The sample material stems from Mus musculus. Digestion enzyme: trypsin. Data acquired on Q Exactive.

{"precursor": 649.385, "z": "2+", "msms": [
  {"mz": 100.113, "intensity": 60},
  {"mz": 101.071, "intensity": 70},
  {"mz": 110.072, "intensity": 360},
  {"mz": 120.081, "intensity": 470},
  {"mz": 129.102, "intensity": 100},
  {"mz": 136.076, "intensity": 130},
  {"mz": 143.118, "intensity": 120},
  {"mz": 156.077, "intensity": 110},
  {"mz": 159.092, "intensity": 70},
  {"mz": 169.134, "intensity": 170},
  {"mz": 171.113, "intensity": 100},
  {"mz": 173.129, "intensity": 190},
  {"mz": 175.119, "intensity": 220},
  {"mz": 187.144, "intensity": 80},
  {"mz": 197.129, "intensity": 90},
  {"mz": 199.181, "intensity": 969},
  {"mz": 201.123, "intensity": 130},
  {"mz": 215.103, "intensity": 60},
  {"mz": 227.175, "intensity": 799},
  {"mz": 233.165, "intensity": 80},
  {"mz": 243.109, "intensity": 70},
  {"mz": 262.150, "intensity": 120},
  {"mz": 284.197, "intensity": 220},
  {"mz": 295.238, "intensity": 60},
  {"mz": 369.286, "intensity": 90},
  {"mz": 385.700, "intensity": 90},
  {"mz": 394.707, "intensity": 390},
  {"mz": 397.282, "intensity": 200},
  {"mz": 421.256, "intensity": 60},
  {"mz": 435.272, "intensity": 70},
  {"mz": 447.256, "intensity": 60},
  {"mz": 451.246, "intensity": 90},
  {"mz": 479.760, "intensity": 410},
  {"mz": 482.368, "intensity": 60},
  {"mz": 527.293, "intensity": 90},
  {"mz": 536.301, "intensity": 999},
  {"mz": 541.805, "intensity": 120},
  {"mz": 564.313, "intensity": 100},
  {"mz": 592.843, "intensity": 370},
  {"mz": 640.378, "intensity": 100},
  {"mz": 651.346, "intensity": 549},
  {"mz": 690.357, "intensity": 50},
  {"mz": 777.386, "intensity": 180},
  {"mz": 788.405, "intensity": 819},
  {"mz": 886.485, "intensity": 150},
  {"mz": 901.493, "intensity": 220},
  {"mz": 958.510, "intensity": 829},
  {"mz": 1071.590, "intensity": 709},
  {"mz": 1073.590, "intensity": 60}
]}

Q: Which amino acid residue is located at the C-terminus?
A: Arginine, written R.

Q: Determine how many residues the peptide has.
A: Residues: 11.

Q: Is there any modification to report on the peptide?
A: No, none to report.

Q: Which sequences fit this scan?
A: LLLGLHSELFR (very strong)

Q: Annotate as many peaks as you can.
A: {"175.12": "y1", "435.27": "y3", "564.31": "y4", "651.35": "y5", "788.41": "y6", "394.71": "y6²⁺", "901.49": "y7", "451.25": "y7²⁺", "958.51": "y8", "479.76": "y8²⁺", "1071.59": "y9", "536.30": "y9²⁺", "592.84": "y10²⁺", "227.18": "b2", "397.28": "b4", "385.70": "y6-H2O²⁺", "527.29": "y9-H2O²⁺", "199.18": "a2", "369.29": "a4", "640.38": "precursor-H2O²⁺", "143.12": "internal-LG-CO", "171.11": "internal-LG", "284.20": "internal-LLG", "421.26": "internal-LGLH", "110.07": "H immonium", "120.08": "F immonium"}

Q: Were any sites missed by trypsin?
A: None were missed.

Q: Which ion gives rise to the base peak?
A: m/z 536.301, ion y9²⁺, the last 9 residues (LGLHSELFR), charge 2+.